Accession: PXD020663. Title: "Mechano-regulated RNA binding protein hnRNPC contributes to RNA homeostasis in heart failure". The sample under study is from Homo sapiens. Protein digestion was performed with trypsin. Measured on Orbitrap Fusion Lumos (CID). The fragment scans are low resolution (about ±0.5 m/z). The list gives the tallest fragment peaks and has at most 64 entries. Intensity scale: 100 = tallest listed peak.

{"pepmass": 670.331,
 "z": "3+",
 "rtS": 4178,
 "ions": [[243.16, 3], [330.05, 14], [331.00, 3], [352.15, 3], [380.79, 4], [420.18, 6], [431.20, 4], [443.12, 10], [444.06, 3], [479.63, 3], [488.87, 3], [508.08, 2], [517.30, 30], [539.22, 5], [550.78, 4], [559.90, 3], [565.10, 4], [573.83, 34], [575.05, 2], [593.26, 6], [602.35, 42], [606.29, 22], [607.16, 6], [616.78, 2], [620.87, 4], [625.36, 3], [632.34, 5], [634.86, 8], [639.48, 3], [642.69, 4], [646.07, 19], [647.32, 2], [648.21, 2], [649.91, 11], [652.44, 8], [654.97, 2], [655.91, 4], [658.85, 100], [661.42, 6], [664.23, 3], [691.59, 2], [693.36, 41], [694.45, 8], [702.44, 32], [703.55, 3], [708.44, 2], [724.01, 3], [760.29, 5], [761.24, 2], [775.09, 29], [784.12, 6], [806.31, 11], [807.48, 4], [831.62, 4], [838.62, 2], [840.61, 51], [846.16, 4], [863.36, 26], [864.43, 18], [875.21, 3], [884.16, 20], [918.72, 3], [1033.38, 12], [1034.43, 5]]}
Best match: [TMTpro]-DPDQTDGLGLSYLSSH, 99%
Mods: a TMTpro tag on the N-terminus | Molecular formula: C80[13C]7H134N20[15N]2O32 | Cleavages seen: 10 of 15 | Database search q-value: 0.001 | Protein match: Gelsolin (GSN, P06396) | Residues: 398-413 | Residues whose order the peaks leave open: P2-D3, T5-L8, S15-H16
Interpreted peaks: {"243.16": "y2", "330.05": "y3", "420.18": "b1", "443.12": "y4", "444.06": "y4 M+1", "517.30": "y10(2+) or b2", "573.83": "b8(2+)", "602.35": "b9(2+)", "606.29": "y5", "607.16": "y5 M+1", "625.36": "y12(2+)", "632.34": "b3", "649.91": "b10-18(2+)", "658.85": "b10(2+)", "693.36": "y6 or b11-18(2+)", "702.44": "b11(2+)", "760.29": "b4", "761.24": "b4 M+1", "775.09": "b12-18(2+)", "806.31": "y7", "807.48": "y7 M+1", "840.61": "b13(2+)", "863.36": "y8", "864.43": "y8 M+1", "884.16": "b14(2+)", "1033.38": "b7 or y10"}